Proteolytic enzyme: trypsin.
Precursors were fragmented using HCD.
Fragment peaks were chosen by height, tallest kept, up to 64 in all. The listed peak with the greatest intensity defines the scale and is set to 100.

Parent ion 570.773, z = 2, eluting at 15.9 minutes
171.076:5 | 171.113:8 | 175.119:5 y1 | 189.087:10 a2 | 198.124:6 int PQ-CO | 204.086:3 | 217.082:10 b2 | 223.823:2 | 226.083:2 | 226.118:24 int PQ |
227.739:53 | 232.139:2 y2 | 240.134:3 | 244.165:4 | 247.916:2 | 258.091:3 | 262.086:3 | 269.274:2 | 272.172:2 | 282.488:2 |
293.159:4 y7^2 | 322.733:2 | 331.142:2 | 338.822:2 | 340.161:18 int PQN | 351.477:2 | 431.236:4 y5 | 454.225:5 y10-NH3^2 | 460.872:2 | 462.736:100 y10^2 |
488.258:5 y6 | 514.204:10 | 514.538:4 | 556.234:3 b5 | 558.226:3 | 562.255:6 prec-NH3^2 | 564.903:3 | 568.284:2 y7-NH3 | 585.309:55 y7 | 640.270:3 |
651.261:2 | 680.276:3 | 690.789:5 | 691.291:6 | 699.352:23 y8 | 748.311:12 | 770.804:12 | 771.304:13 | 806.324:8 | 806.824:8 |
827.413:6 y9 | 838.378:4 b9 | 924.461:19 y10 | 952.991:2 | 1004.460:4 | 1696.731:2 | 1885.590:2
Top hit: SEPQNPGGAAGR
Est. probability: 99%
Competing matches: none close
Modified residues: none; Chemical formula: C45H73N17O18; Theoretical neutral mass: 1139.5319 Da; Backbone bonds with an ion: 9 of 11; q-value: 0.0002; Measured neutral mass: 1139.531 Da; Residues the ladder does not order: S1-E2, G8-A9
Looks chimeric with: VAC[Carbamidomethyl]TC[Carbamidomethyl]DQKPC[Carbamidomethyl]SC[Carbamidomethyl]PK/3 at m/z 570.91, with b2 171.113, y2 244.165, b3 331.142, y5 651.261, y6 748.311, y8 1004.460